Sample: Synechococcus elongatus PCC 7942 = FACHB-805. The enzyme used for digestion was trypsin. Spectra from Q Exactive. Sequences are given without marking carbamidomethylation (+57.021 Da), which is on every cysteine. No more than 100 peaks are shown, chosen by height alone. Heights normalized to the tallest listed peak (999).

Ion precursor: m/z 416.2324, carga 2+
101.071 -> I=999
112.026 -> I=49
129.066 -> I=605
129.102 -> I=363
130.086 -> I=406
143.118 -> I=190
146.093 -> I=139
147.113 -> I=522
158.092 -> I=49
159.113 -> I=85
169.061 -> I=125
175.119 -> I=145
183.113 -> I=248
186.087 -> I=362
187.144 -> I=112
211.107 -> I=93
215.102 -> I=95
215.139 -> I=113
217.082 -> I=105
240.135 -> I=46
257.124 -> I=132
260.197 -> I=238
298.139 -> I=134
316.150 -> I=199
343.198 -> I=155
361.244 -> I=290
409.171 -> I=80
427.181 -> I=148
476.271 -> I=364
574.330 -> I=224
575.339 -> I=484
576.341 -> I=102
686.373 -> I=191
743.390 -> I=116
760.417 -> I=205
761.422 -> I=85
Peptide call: AGQVDTLK [99%]
Mods: none | Bonds covered: 7 of 7 | Protein's organism: Synechococcus elongatus | Observed mass: 830.450 Da
Peaks accounted for:
101.071	a2
129.066	b2
129.102	y1-H2O
130.086	y1-NH3
147.113	y1
158.092	int. GQ-CO
186.087	int. GQ
187.144	int. TL-CO
215.102	int. VD
215.139	int. TL
217.082	int. DT
257.124	b3
260.197	y2
298.139	int. VDT-H2O
316.150	int. VDT
343.198	y6-H2O^2+
361.244	y3
476.271	y4
575.339	y5
576.341	y5 isotope
686.373	y6-NH3
743.390	y7-NH3
760.417	y7
761.422	y7 isotope